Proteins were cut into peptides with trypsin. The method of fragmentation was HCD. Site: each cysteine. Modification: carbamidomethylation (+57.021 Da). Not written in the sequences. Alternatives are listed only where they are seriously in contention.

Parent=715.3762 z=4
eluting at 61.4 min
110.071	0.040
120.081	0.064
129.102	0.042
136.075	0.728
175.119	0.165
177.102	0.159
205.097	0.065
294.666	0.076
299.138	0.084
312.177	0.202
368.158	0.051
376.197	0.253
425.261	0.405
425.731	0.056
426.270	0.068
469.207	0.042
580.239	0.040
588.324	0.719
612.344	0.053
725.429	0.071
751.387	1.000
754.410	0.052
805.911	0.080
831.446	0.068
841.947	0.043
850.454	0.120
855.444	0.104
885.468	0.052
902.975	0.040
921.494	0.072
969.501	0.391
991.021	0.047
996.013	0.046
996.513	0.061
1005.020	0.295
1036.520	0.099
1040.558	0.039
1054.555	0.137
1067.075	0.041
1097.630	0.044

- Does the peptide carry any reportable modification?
  No modifications to list.

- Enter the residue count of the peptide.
  It has 24 residues.

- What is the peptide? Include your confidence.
  1) GFYTEKDASTLIRQVLDAVYYLHR | very strong

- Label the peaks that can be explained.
  175.119 [y_1], 312.177 [y_2], 425.261 [y_3], 588.324 [y_4], 294.666 [y_4^2], 751.387 [y_5], 376.197 [y_5^2], 850.454 [y_6], 425.731 [y_6^2], 921.494 [y_7], 1036.520 [y_8], 1067.075 [y_18^2], 754.410 [y_19^3], 885.468 [y_22^3], 205.097 [b_2], 368.158 [b_3], 469.207 [b_4], 805.911 [b_14^2], 855.444 [b_15^2], 969.501 [b_17^2], 1005.020 [b_18^2], 1054.555 [b_19^2], 580.239 [b_5-H2O], 902.975 [b_16-H2O^2], 996.013 [b_18-H2O^2], 996.513 [b_18-NH3^2], 177.102 [a_2], 110.071 [immonium H], 120.081 [immonium F], 136.075 [immonium Y]

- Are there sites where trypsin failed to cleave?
  2; cleavage was missed after K6 and R13.

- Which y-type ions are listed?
  y1, y2, y3, y4, y5, y6, y7, y8, y18, y19 and y22.

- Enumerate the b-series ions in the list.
  b2, b3, b4, b14, b15, b17, b18 and b19.